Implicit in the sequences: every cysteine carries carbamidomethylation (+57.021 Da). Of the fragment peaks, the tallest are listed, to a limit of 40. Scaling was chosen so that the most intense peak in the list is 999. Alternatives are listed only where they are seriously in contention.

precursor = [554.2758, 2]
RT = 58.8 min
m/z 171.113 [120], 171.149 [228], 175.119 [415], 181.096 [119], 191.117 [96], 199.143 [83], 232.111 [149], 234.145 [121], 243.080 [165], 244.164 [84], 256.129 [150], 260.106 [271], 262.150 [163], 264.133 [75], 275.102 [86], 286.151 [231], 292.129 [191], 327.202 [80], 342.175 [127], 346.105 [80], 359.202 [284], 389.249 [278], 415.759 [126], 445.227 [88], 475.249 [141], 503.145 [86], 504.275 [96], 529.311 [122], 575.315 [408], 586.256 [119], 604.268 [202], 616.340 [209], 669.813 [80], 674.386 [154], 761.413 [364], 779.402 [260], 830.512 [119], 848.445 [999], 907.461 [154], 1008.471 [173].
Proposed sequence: VCSSVADLTR
ID confidence: secure
Monoisotopic mass: 1106.5390 Da
Mass error: -1.8 ppm
Matched intensity: 50%
Bonds covered: 8 of 9
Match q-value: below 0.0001
From protein: Glycine--tRNA ligase beta subunit (glyS, Q5LTQ5)
Protein positions: 723-732
Organism: Ruegeria pomeroyi
Observed mass: 1106.537 Da
Order taken from the database: L8-T9
Ion assignments: [(171.113, "int VA"), (175.119, "y1"), (232.111, "a2"), (260.106, "b2"), (389.249, "y3"), (504.275, "y4"), (575.315, "y5"), (586.256, "b6-H2O"), (604.268, "b6"), (674.386, "y6"), (761.413, "y7"), (848.445, "y8"), (1008.471, "y9")]

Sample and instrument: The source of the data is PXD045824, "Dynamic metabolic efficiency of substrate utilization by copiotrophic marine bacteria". Organisms in this study: Alteromonas macleodii and Ruegeria pomeroyi DSS-3. The sample: strain: DSS-3; material: cells; medium: acetate. Proteins were proteolysed with trypsin. Acquisition instrument: Orbitrap Fusion.